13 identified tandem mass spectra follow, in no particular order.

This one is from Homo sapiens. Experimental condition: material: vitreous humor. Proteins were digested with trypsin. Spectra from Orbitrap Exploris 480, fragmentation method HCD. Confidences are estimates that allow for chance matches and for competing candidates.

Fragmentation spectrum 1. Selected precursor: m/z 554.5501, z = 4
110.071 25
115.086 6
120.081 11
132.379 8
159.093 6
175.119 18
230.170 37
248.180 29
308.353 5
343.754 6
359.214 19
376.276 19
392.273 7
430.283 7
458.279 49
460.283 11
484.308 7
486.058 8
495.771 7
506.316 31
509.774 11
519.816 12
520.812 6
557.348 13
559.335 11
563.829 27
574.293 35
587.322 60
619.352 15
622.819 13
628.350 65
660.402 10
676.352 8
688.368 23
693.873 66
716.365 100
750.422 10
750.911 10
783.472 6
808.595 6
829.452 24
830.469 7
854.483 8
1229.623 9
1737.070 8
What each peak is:
175.119  y1 +R
506.316  y6++
563.829  y7++ +D
628.350  y8++ +E
693.873  y9++ +M
750.422  y10++ +L
359.214  b1 +[+229.1629]-E
458.279  b2 +V
587.322  b3 +E
716.365  b4 +E
829.452  b5 +L
619.352  y8-H2O++
430.283  a2
559.335  a3
688.368  a4
110.071  immonium H
230.170  whole tag
Suggested sequence: [+229.1629]-EVEELMEDTQHK[+229.1629]LR
P(correct): 99%
Matched intensity: 67%
Bonds covered: 9 of 13
Order not fixed by the main ion series: T9-L13

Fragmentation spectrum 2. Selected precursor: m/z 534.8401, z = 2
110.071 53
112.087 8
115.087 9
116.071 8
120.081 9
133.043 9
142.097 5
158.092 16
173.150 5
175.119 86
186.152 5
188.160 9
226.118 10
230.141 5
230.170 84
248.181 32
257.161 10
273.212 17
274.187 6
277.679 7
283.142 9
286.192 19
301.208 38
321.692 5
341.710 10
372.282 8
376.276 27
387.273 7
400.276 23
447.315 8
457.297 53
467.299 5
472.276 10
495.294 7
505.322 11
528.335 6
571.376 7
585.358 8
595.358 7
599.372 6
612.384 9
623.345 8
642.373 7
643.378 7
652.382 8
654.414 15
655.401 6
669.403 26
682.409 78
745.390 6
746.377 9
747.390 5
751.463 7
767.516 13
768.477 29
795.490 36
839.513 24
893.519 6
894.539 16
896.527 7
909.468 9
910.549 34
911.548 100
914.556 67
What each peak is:
175.119  y1 +R
274.187  y2 +V
387.273  y3 +L
612.384  y5 +PQ
669.403  y6 +G
768.477  y7 +V
301.208  b1 +[+229.1629]-A
400.276  b2 +V
457.297  b3 +G
682.409  b5 +PQ
795.490  b6 +L
158.092  y1-NH3
257.161  y2-NH3
595.358  y5-NH3
652.382  y6-NH3
273.212  a1
372.282  a2
654.414  a5
283.142  GPQ internal
112.087  immonium R-NH3
230.170  whole tag
Suggested sequence: [+229.1629]-AVGPQLVR
P(correct): 99%
Matched intensity: 48%
Bonds covered: 6 of 7
Order not fixed by the main ion series: P4-Q5

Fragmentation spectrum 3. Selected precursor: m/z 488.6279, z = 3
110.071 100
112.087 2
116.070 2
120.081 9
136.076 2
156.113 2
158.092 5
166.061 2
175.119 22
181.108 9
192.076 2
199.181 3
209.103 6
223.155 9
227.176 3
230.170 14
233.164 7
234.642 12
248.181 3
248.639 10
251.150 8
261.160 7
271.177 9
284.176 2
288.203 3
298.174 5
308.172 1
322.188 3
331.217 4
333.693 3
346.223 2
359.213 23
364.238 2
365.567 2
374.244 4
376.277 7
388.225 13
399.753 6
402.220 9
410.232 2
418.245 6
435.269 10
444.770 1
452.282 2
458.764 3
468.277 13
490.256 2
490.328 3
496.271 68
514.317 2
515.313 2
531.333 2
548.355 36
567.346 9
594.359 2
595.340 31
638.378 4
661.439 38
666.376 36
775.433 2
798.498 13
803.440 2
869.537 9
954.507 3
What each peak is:
175.119  y1 +R
288.203  y2 +L
435.269  y3 +F
548.355  y4 +L
661.439  y5 +L
798.498  y6 +H
399.753  y6++
869.537  y7 +A
359.213  b1 +[+229.1629]-E
496.271  b2 +H
248.639  b2++
595.340  b3 +V
298.174  b3++
666.376  b4 +A
333.693  b4++
803.440  b5 +H
402.220  b5++
458.764  b6++ +L
158.092  y1-NH3
271.177  y2-NH3
418.245  y3-NH3
531.333  y4-NH3
331.217  a1
468.277  a2
567.346  a3
638.378  a4
181.108  AH-CO internal
199.181  LL-CO internal
209.103  AH internal
223.155  HL-CO internal
227.176  LL internal
233.164  LF-CO internal
251.150  HL internal
261.160  LF internal
308.172  HVA internal
322.188  AHL internal
374.244  LLF internal
110.071  immonium H
112.087  immonium R-NH3
120.081  immonium F
230.170  whole tag
Suggested sequence: [+229.1629]-EHVAHLLFLR
P(correct): 99%
Matched intensity: 88%
Bonds covered: 9 of 9
Order not fixed by the main ion series: none

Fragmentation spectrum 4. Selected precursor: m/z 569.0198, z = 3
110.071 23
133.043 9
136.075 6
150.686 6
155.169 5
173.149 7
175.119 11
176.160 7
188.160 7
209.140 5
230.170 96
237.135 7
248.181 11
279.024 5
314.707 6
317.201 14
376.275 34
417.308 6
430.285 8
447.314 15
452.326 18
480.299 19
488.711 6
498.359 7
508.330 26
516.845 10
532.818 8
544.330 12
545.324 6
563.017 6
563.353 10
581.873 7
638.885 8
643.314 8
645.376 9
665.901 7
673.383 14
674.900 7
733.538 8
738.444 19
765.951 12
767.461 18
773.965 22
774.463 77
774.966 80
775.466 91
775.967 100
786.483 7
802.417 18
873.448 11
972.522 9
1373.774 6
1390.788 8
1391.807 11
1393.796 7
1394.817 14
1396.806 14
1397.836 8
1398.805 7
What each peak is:
376.275  y1 +K[+229.1629]
733.538  y2 +K[+229.1629]
452.326  y4++ +AV
516.845  y5++ +E
317.201  b1 +[+229.1629]-S
430.285  b2 +L
544.330  b3 +N
673.383  b4 +E
802.417  b5 +E
873.448  b6 +A
972.522  b7 +V
508.330  y5-NH3++
645.376  a4
563.017  precursor-H2O+++
563.353  precursor-NH3+++
230.170  whole tag
Suggested sequence: [+229.1629]-SLNEEAVK[+229.1629]K[+229.1629]
P(correct): 99%
Matched intensity: 30%
Bonds covered: 8 of 8
Order not fixed by the main ion series: none

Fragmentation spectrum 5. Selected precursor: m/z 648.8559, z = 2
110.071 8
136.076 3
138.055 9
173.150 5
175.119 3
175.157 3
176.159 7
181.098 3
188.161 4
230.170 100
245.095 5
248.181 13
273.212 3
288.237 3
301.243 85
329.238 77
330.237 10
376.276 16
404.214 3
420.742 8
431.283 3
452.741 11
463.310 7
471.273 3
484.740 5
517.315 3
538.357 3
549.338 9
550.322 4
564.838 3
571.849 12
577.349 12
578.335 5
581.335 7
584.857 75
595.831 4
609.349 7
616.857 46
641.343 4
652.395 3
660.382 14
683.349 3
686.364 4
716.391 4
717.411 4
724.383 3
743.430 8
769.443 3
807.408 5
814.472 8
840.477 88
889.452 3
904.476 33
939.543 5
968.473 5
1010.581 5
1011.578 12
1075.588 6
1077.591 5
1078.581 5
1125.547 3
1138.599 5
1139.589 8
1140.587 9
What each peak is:
376.276  y1 +K[+229.1629]
463.310  y2 +S
577.349  y3 +N
724.383  y4 +M[+15.9949]
968.473  y6 +PM[+15.9949]
484.740  y6++
329.238  b1 +[+229.1629]-V
904.476  y6-CH4SO
452.741  y6-CH4SO++
301.243  a1
616.857  precursor-CH4SO++
230.170  whole tag
Suggested sequence: [+229.1629]-VPM[+15.9949]M[+15.9949]NSK[+229.1629]
P(correct): 99%
Matched intensity: 47%
Bonds covered: 5 of 6
Order not fixed by the main ion series: P2-M3

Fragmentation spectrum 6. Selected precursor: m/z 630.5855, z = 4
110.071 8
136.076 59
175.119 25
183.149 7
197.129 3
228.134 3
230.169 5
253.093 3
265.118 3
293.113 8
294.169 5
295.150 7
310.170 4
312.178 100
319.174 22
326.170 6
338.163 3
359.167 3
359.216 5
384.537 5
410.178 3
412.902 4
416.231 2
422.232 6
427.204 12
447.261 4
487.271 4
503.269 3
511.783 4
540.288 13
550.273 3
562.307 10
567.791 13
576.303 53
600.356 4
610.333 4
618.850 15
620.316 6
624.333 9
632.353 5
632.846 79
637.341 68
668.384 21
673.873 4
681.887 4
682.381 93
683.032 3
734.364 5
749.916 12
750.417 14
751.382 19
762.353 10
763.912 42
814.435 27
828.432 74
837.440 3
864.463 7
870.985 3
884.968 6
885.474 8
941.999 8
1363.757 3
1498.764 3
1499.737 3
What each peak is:
175.119  y1 +R
312.178  y2 +H
427.204  y3 +D
540.288  y4 +L
637.341  y5 +P
319.174  y5++
751.382  y6 +N
864.463  y7 +L
359.216  b1 +[+229.1629]-E
416.231  b2 +G
487.271  b3 +A
600.356  b4 +I
447.261  b6++ +HR
511.783  b7++ +E
576.303  b8++ +E
384.537  b8+++
632.846  b9++ +L
422.232  b9+++
1363.757  b10 +V
682.381  b10++
763.912  b11++ +Y
828.432  b12++ +E
884.968  b13++ +L
941.999  b14++ +N
294.169  y2-H2O
295.150  y2-NH3
410.178  y3-NH3
620.316  y5-NH3
310.170  y5-H2O++
734.364  y6-NH3
503.269  b7-NH3++
567.791  b8-NH3++
624.333  b9-NH3++
673.873  b10-NH3++
228.134  LN internal
253.093  DH internal
265.118  YE-CO internal
293.113  YE internal
326.170  PLD internal
110.071  immonium H
136.076  immonium Y
230.169  whole tag
885.474  b13++ isotope
Suggested sequence: [+229.1629]-EGAIHREELVYELNPLDHR
P(correct): 99%
Matched intensity: 84%
Bonds covered: 17 of 18
Order not fixed by the main ion series: H5-R6

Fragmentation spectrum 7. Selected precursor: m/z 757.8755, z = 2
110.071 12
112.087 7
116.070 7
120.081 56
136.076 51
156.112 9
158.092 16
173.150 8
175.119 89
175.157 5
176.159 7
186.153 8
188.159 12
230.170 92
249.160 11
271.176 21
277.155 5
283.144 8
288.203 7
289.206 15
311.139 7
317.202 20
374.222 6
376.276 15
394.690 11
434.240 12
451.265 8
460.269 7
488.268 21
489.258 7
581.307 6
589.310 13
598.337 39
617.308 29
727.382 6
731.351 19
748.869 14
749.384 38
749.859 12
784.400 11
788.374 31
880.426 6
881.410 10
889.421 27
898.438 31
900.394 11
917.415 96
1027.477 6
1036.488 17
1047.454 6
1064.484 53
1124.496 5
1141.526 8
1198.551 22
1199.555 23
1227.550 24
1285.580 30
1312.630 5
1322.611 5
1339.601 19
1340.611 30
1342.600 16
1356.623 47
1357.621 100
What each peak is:
175.119  y1 +R
288.203  y2 +L
451.265  y3 +Y
598.337  y4 +F
727.382  y5 +E
784.400  y6 +G
898.438  y7 +N
1027.477  y8 +E
1141.526  y9 +N
1198.551  y10 +G
317.202  b1 +[+229.1629]-S
374.222  b2 +G
488.268  b3 +N
617.308  b4 +E
731.351  b5 +N
788.374  b6 +G
917.415  b7 +E
1064.484  b8 +F
1227.550  b9 +Y
158.092  y1-NH3
271.176  y2-NH3
434.240  y3-NH3
581.307  y4-NH3
880.426  y7-H2O
881.410  y7-NH3
1124.496  y9-NH3
900.394  b7-NH3
1047.454  b8-NH3
1322.611  b10-H2O
289.206  a1
460.269  a3
589.310  a4
889.421  a7
1036.488  a8
1199.555  a9
748.869  precursor-H2O++
249.160  YL-CO internal
277.155  YL internal
283.144  FY-CO internal
311.139  FY internal
112.087  immonium R-NH3
120.081  immonium F
136.076  immonium Y
230.170  whole tag
Suggested sequence: [+229.1629]-SGNENGEFYLR
P(correct): 99%
Matched intensity: 71%
Bonds covered: 10 of 10
Order not fixed by the main ion series: none

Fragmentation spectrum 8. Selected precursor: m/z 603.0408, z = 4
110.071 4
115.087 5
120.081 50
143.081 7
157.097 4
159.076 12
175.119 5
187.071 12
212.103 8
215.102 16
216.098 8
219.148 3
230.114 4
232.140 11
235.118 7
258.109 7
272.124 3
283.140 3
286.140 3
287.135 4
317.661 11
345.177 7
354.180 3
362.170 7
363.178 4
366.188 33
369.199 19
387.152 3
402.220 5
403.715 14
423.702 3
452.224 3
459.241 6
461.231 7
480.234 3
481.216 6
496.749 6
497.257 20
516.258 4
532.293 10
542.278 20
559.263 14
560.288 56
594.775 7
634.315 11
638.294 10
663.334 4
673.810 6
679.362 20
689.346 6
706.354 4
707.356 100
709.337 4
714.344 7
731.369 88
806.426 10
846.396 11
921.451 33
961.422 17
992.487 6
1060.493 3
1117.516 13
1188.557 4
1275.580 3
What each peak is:
175.119  y1 +R
232.140  y2 +G
369.199  y3 +H
497.257  y4 +Q
634.315  y5 +H
317.661  y5++
731.369  y6 +P
366.188  y6++
846.396  y7 +D
423.702  y7++
961.422  y8 +D
481.216  y8++
1060.493  y9 +V
1117.516  y10 +G
559.263  y10++
1188.557  y11 +A
594.775  y11++
1275.580  y12 +S
638.294  y12++
673.810  y13++ +A
709.337  y14++ +A
402.220  b2 +[+229.1629]-GD
459.241  b3 +G
560.288  b4 +T
707.356  b5 +F
806.426  b6 +V
921.451  b7 +D
992.487  b8 +A
480.234  y4-NH3
714.344  y6-NH3
542.278  b4-H2O
689.346  b5-H2O
532.293  a4
679.362  a5
115.087  AA-CO internal
143.081  AA internal
157.097  GV internal
159.076  GT internal
187.071  DA internal
212.103  AAS-H2O internal
215.102  VD internal
216.098  SAG internal
230.114  AAS internal
235.118  PH internal
258.109  DAA internal
272.124  GVD internal
286.140  VDA internal
287.135  ASAG internal
362.170  FVD internal
363.178  PHQ internal
387.152  GVDD internal
110.071  immonium H
120.081  immonium F
Suggested sequence: [+229.1629]-GDGTFVDAAASAGVDDPHQHGR
P(correct): 99%
Matched intensity: 93%
Bonds covered: 20 of 21
Order not fixed by the main ion series: G1-D2

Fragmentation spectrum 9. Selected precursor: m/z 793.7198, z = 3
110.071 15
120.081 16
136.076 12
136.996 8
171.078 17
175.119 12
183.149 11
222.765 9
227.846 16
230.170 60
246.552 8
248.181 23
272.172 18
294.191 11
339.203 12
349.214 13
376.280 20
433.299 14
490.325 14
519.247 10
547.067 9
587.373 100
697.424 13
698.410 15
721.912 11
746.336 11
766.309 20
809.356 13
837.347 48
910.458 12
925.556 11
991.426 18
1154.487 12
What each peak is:
376.280  y1 +K[+229.1629]
433.299  y2 +G
490.325  y3 +G
587.373  y4 +P
294.191  y4++
519.247  b2 +[+229.1629]-C[+57.0215]E
766.309  b4 +SC[+57.0215]
837.347  b5 +A
991.426  b7 +PG
1154.487  b8 +Y
698.410  y5-NH3
809.356  a5
339.203  PIQ internal
136.076  immonium Y
230.170  whole tag
Suggested sequence: [+229.1629]-C[+57.0215]ESC[+57.0215]APGYEGNPIQPGGK[+229.1629]
P(correct): 99%
Matched intensity: 62%
Bonds covered: 9 of 17
Order not fixed by the main ion series: C1-E2, S3-C4, P6-G7, E9-Q14

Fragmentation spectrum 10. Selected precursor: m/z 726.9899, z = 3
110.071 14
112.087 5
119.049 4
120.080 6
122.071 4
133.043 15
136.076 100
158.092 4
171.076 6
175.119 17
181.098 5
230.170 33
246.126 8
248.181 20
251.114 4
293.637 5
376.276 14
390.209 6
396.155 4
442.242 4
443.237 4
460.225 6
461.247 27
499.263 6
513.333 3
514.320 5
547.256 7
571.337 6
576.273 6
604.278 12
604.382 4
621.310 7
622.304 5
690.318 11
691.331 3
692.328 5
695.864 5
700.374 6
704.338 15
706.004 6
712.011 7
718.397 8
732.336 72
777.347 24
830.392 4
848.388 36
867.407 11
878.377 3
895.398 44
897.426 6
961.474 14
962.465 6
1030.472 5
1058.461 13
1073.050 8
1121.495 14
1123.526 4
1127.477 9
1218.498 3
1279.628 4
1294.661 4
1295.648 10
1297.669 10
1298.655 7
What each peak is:
175.119  y1 +R
390.209  y4 +GSA
461.247  y5 +A
576.273  y6 +D
690.318  y7 +N
777.347  y8 +S
848.388  y9 +A
961.474  y10 +I
1121.495  y11 +C[+57.0215]
460.225  b2 +[+229.1629]-DD
547.256  b3 +S
604.278  b4 +G
732.336  b5 +Q
895.398  b6 +Y
1058.461  b7 +Y
1218.498  b8 +C[+57.0215]
158.092  y1-NH3
443.237  y5-H2O
878.377  b6-NH3
704.338  a5
867.407  a6
1030.472  a7
112.087  immonium R-NH3
133.043  immonium C(cam)
136.076  immonium Y
230.170  whole tag
Suggested sequence: [+229.1629]-DDSGQYYC[+57.0215]IASNDAGSAR
P(correct): 99%
Matched intensity: 67%
Bonds covered: 14 of 17
Order not fixed by the main ion series: D1-D2, G15-A17

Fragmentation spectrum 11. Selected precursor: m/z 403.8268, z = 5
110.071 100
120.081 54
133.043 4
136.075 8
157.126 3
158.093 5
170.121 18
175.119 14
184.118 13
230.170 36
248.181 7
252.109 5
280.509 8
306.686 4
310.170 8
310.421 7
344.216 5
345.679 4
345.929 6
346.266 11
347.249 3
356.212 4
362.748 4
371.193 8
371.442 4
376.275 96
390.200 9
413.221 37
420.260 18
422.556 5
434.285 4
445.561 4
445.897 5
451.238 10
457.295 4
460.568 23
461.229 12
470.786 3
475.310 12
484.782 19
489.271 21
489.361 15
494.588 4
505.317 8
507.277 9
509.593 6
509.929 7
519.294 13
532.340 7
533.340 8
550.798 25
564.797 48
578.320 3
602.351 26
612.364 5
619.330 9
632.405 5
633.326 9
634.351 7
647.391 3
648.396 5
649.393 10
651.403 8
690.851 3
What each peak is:
376.275  y1 +K[+229.1629]
489.361  y2 +I
184.118  b1++ +[+229.1629]-H
362.748  b2++ +K[+229.1629]
420.260  b3++ +D
280.509  b3+++
484.782  b4++ +E
564.797  b5++ +C[+57.0215]
633.326  b6++ +H
422.556  b6+++
460.568  b7+++ +N
509.593  b8+++ +F
252.109  HN internal
110.071  immonium H
120.081  immonium F
133.043  immonium C(cam)
230.170  whole tag
509.929  b8+++ isotope
Suggested sequence: [+229.1629]-HK[+229.1629]DEC[+57.0215]HNFIK[+229.1629]
P(correct): 99%
Matched intensity: 54%
Bonds covered: 9 of 9
Order not fixed by the main ion series: none

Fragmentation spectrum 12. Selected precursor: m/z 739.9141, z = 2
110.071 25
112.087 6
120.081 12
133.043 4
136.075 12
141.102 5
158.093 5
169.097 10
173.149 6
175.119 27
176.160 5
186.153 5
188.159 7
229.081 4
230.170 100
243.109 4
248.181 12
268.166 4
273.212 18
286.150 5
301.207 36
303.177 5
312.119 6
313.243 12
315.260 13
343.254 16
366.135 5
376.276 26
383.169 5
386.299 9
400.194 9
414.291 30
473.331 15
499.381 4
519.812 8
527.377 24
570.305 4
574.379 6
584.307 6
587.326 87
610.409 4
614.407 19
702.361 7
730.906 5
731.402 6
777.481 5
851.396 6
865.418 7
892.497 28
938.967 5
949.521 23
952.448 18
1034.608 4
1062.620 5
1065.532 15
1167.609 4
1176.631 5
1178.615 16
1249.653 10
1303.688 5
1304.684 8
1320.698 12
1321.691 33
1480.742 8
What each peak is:
175.119  y1 +R
303.177  y2 +Q
587.326  y5 +GLN
702.361  y6 +D
865.418  y7 +Y
952.448  y8 +S
1065.532  y9 +L
1178.615  y10 +L
301.207  b1 +[+229.1629]-A
414.291  b2 +L
527.377  b3 +L
614.407  b4 +S
892.497  b6 +YD
949.521  b7 +G
158.093  y1-NH3
286.150  y2-NH3
400.194  y3-NH3
570.305  y5-NH3
273.212  a1
386.299  a2
499.381  a3
730.906  precursor-H2O++
731.402  precursor-NH3++
243.109  NQ internal
112.087  immonium R-NH3
136.075  immonium Y
230.170  whole tag
Suggested sequence: [+229.1629]-ALLSYDGLNQR
P(correct): 99%
Matched intensity: 62%
Bonds covered: 9 of 10
Order not fixed by the main ion series: L8-N9

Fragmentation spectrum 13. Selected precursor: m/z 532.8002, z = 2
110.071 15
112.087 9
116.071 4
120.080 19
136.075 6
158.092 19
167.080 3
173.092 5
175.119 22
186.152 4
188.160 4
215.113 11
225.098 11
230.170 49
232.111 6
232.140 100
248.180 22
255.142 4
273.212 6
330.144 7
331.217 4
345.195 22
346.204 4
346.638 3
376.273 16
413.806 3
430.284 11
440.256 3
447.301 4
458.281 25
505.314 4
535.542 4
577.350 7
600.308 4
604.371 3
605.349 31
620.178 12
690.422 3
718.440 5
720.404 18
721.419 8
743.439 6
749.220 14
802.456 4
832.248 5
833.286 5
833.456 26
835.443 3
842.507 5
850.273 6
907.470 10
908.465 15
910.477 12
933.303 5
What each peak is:
175.119  y1 +R
232.140  y2 +G
720.404  y6
345.195  b1 +[+229.1629]-D
458.281  b2 +L
605.349  b3 +F
718.440  b4 +I
833.456  b5 +D
158.092  y1-NH3
215.113  y2-NH3
330.144  y3-NH3
430.284  a2
577.350  a3
112.087  immonium R-NH3
120.080  immonium F
230.170  whole tag
Suggested sequence: [+229.1629]-DLFIDGR
P(correct): 99%
Matched intensity: 60%
Bonds covered: 6 of 6
Order not fixed by the main ion series: none